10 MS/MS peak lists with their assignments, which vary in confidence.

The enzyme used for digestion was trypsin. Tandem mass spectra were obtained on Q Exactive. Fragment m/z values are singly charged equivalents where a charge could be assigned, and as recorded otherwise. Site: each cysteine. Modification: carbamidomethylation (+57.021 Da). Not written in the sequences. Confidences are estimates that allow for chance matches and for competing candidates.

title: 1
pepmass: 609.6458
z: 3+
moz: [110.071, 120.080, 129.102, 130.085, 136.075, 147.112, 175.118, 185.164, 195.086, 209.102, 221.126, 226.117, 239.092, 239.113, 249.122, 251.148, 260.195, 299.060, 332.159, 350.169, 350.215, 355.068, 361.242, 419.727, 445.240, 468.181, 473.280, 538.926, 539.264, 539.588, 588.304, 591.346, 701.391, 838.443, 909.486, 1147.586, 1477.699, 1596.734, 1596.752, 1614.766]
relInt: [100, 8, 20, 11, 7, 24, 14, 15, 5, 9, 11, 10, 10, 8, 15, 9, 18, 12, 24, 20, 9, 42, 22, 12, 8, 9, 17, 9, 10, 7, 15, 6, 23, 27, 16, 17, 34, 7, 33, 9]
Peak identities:
y_1 175.118
y_5 588.304
y_6 701.391
y_7 838.443
y_7^2 419.727
y_8 909.486
y_10 1147.586
y_13 1477.699
y_14 1614.766
y_14^3 538.926
b_3 350.215
y_14-H2O 1596.752
b_6-NH3^2 332.159
a_2 185.164
HA internal 209.102
HT internal 239.113
LH internal 251.148
HTND internal 468.181
immonium H 110.071
y_14^3 isotope 539.264
Peptide: VLHTNDTHAHLD[Methyl]NIGR - uncertain; VLHTNDTHAHLDNIGR[Methyl] - outside chance
Localization is not certain.

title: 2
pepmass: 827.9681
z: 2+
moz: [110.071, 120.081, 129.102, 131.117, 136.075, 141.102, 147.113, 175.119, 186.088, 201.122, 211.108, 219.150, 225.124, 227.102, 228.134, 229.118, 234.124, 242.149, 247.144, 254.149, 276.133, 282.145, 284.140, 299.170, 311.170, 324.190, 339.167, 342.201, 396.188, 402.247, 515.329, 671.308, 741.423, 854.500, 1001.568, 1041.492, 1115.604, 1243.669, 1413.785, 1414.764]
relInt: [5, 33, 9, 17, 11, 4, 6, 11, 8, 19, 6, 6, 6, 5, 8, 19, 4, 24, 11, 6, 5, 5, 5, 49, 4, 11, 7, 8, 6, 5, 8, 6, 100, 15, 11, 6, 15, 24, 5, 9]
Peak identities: none
Peptide: unknown

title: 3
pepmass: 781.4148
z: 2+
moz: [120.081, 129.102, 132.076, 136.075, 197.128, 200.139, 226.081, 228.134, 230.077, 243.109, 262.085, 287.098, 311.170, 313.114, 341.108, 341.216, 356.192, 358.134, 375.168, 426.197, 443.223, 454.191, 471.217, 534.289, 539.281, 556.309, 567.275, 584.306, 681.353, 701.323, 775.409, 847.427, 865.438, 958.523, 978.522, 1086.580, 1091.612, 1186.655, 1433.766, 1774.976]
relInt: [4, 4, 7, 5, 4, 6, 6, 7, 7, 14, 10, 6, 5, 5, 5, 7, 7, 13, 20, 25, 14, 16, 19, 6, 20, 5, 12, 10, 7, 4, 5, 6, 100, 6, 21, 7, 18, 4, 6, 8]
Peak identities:
y_8 958.523
y_9 1086.580
b_2 262.085
b_3 375.168
b_3-CH4SO 311.170
Peptide: M[Oxidation]NIVQAITQEQLR picked at isotope +2 - uncertain; QNSIVQFDVQQKK - outside chance
The evidence is split between these peptides.

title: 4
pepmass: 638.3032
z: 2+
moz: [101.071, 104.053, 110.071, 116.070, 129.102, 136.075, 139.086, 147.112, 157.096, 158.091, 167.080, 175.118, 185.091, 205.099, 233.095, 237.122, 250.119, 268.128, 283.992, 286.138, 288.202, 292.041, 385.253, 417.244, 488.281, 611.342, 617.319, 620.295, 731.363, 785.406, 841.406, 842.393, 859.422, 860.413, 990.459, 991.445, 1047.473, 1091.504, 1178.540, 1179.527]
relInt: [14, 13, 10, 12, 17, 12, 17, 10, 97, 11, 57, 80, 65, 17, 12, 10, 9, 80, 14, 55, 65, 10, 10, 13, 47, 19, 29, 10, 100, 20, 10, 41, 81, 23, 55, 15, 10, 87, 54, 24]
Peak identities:
y_1 175.118
y_2 288.202
y_3 417.244
y_4 488.281
y_5 617.319
y_6 731.363
y_7 859.422
y_8 990.459
y_9 1091.504
y_10 1178.540
b_2 185.091
b_3 286.138
y_1-NH3 158.091
y_7-H2O 841.406
y_7-NH3 842.393
b_2-H2O 167.080
b_3-H2O 268.128
a_2 157.096
TM-CO internal 205.099
TM internal 233.095
immonium Q 101.071
immonium M 104.053
Peptide: PSTMQNEAELR - probable
Formula: C51H86N16O20S

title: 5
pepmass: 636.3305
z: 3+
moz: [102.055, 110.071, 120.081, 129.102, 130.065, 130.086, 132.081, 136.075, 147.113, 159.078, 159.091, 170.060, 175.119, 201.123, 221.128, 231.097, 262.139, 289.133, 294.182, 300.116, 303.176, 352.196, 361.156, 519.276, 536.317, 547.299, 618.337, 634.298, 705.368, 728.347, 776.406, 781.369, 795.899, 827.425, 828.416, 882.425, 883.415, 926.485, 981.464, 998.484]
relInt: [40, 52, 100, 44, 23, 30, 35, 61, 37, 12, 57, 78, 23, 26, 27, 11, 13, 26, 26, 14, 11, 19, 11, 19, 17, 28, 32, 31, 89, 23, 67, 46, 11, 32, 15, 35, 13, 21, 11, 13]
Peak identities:
y_1 175.119
y_2 303.176
y_4 547.299
y_5 618.337
y_6 705.368
y_7 776.406
b_3 352.196
b_5 536.317
b_9-H2O 998.484
immonium E 102.055
immonium H 110.071
immonium Y 136.075
Peptide: LTHLAYSTEIASAMLQR picked at isotope +2 - probable
Formula: C83H137N23O26S

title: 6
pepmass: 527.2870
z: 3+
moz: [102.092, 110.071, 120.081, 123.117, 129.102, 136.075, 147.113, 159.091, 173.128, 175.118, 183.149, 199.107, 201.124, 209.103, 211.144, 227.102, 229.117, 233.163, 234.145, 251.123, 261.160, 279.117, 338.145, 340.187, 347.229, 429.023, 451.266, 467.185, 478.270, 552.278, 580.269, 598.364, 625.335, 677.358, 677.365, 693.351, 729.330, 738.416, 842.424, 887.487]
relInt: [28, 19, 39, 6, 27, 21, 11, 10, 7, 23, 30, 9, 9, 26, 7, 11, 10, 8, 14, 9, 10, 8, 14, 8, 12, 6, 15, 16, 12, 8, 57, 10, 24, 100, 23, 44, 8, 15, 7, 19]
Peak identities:
y_1 175.118
y_3 451.266
y_5 677.358
y_7 887.487
b_2 209.103
b_3 338.145
b_4 467.185
b_5 580.269
b_6 693.351
y_11-H2O^2 677.365
a_5 552.278
IP-CO internal 183.149
PE-CO internal 199.107
IP internal 211.144
PE internal 227.102
LPE internal 340.187
immonium H 110.071
immonium Y 136.075
Peptide: AHEEIIPLPELYR - secure
Formula: C73H114N18O21

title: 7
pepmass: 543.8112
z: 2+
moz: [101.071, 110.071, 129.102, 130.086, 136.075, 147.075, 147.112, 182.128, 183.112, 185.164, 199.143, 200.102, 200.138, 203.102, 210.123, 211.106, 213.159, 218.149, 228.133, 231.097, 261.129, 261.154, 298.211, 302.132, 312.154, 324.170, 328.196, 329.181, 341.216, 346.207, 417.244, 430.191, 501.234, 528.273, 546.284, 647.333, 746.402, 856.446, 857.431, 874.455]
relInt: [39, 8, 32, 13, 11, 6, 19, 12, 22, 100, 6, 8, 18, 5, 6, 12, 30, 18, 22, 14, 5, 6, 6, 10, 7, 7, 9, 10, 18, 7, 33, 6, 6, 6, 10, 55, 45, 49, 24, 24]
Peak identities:
y_1 147.112
y_2 218.149
y_3 346.207
y_4 417.244
y_6 647.333
y_6^2 324.170
y_7 746.402
y_8 874.455
b_2 213.159
b_3 341.216
y_1-H2O 129.102
y_1-NH3 130.086
y_2-H2O 200.138
y_3-H2O 328.196
y_3-NH3 329.181
y_8-H2O 856.446
y_8-NH3 857.431
a_2 185.164
AQ internal 200.102
SE[Methyl]-CO internal 203.102
VQ internal 228.133
SE[Methyl] internal 231.097
SE[Methyl]A internal 302.132
SE[Methyl]AQ internal 430.191
immonium Q 101.071
Peptide: LVQVSE[Methyl]AQAK - uncertain

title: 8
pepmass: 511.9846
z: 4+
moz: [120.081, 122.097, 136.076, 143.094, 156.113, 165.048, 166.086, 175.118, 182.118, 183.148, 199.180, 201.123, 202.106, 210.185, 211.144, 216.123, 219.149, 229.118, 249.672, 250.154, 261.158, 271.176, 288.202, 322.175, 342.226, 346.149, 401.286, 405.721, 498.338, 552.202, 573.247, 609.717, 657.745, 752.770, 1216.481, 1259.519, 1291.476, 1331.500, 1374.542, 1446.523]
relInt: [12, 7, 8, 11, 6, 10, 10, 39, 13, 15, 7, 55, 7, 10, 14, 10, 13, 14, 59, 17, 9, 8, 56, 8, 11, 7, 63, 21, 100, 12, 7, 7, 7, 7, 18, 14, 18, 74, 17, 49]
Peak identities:
y_1 175.118
y_2 288.202
y_3 401.286
y_4 498.338
y_4^2 249.672
b_2 229.118
b_10 1216.481
b_11 1331.500
b_12 1446.523
y_2-NH3 271.176
a_2 201.123
PI-CO internal 183.148
PI internal 211.144
immonium F 120.081
immonium Y 136.076
Peptide: DLLNEYEFPGDDTPIIR and a calcium ion in place of two protons (+37.947 Da), position not fixed by the fragments - probable

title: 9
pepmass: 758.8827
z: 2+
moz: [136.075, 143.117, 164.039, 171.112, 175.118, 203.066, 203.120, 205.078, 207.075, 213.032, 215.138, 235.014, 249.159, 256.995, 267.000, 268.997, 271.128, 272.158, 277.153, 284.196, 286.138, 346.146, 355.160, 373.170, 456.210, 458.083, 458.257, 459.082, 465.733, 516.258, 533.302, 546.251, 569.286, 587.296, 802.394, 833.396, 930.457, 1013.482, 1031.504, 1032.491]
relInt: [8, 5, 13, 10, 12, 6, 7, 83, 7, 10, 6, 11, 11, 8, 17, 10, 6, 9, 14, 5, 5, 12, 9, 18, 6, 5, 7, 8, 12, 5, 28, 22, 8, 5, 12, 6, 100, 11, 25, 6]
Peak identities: none
Peptide: none found

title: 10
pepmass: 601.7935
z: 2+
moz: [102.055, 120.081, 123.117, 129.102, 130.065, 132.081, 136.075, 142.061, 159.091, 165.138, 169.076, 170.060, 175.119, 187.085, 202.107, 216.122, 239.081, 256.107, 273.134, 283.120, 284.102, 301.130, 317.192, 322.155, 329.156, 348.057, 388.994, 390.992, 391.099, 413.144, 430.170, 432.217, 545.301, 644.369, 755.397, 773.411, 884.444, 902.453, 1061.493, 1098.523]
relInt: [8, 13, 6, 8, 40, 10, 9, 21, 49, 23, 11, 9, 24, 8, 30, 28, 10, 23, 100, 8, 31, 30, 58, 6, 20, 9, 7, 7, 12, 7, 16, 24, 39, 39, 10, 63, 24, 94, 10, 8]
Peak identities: none
Peptide: no reliable match